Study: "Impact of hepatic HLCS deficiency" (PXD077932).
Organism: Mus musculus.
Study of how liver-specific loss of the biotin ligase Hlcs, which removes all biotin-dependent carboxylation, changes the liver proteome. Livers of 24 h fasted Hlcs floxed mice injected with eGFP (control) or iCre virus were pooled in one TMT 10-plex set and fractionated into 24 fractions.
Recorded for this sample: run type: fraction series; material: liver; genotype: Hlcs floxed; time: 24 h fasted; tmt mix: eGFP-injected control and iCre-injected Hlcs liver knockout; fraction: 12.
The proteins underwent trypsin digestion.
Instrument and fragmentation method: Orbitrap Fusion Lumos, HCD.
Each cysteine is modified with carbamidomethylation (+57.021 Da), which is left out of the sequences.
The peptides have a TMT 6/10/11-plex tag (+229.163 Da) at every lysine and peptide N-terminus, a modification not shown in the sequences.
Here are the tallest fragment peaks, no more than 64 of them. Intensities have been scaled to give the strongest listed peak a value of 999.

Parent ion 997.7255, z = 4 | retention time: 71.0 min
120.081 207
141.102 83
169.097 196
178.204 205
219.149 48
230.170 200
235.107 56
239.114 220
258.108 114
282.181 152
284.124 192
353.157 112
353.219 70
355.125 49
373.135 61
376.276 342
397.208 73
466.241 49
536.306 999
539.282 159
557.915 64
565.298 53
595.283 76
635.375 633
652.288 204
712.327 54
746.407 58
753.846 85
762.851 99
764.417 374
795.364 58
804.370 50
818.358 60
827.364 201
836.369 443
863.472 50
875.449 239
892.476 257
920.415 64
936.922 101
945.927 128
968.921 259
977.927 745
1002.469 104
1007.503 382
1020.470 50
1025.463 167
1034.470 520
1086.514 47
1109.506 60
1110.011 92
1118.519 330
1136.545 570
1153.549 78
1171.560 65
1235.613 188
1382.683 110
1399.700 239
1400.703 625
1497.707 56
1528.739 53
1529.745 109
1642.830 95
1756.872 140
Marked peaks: 120.081 = immonium F, 141.102 = int(PA-CO), 169.097 = int(PA), 230.170 = cleaved tag, 258.108 = int(QE), 282.181 = int(LPA), 284.124 = int(PAD), 353.219 = int(PAIA), 355.125 = int(EDQ-H2O), 373.135 = int(EDQ), 376.276 = y_1, 397.208 = int(PADL), 536.306 = y_2, 539.282 = int(PAIAAD), 557.915 = b_12 3+, 565.298 = int(PADLPA), 635.375 = y_3, 652.288 = b_15 3+, 712.327 = b_10 2+, 746.407 = y_4-H2O, 753.846 = b_11-H2O 2+, 762.851 = b_11 2+, 764.417 = y_4, 827.364 = b_12-H2O 2+, 836.369 = b_12 2+, 875.449 = y_5-NH3, 892.476 = y_5, 920.415 = b_14 2+, 968.921 = b_15-H2O 2+, 977.927 = b_15 2+, 1007.503 = y_6, 1025.463 = b_16-H2O 2+, 1034.470 = b_16 2+, 1109.506 = b_18-H2O 2+, 1110.011 = b_18-H2O 2+ iso1, 1118.519 = b_18 2+, 1136.545 = y_7, 1153.549 = b_8-H2O, 1171.560 = b_8, 1235.613 = y_8, 1382.683 = y_9, 1497.707 = y_10
Top hit: AH[Oxidation]CLSEVEHDTM[Oxidation]PADLPAIAADFVEDQEVCK (moderate)
Measured neutral mass: 3986.873 Da